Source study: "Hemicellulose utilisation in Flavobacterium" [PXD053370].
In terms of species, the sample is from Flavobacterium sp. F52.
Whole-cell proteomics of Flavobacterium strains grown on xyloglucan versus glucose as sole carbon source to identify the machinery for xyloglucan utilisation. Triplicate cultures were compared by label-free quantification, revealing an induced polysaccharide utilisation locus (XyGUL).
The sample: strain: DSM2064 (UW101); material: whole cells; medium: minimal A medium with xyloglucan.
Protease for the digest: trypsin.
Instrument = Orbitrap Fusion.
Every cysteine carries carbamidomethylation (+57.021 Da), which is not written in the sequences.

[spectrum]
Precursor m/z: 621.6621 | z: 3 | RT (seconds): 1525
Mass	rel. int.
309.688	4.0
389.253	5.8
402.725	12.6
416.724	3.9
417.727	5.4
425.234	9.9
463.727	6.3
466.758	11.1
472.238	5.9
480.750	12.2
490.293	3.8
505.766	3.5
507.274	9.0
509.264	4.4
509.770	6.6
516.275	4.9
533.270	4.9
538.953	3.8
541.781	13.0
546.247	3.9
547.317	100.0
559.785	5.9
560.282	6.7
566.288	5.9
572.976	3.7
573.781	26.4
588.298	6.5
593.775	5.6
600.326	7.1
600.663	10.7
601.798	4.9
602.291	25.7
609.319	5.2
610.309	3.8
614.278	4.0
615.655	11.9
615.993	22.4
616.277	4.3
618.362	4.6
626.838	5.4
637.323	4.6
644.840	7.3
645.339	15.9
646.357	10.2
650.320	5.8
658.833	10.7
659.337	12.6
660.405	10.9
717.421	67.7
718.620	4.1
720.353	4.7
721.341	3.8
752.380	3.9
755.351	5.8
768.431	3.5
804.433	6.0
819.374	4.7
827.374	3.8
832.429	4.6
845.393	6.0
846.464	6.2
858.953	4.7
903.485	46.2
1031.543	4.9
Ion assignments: 389.253 y3 +LTR, 490.293 y4 +T, 547.317 y5 +G, 660.405 y6 +I, 717.421 y7 +G, 846.464 y8 +E, 903.485 y9 +G, 1031.543 y10 +Q, 516.275 y10²⁺, 609.319 y11²⁺ +W, 533.270 b4, 646.357 b5 +I, 832.429 b6 +W, 416.724 b6²⁺, 480.750 b7²⁺ +Q, 509.264 b8²⁺ +G, 573.781 b9²⁺ +E, 602.291 b10²⁺ +G, 658.833 b11²⁺ +I, 507.274 y10-H2O²⁺, 768.431 b6-CH4SO, 472.238 b7-NH3²⁺, 593.775 b10-NH3²⁺, 650.320 b11-NH3²⁺, 618.362 a5, 600.326 precursor-CH4SO³⁺, 615.655 precursor-H2O³⁺, 600.663 precursor-CH4SO³⁺ iso1, 615.993 precursor-H2O³⁺ iso1, 659.337 b11²⁺ iso1
Sequence: KKEM[Oxidation]IWQGEGIGTLTR
Assignment confidence: 99%
Modified residues: oxidation on M4
Molecular formula: C81H135N23O25S
Calculated mass: 1861.9720 Da
Precursor mass error: -4.0 ppm
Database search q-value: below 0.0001
Measured neutral mass: 1861.964 Da
Order not fixed by the main ion series: K1-M4, L14-R16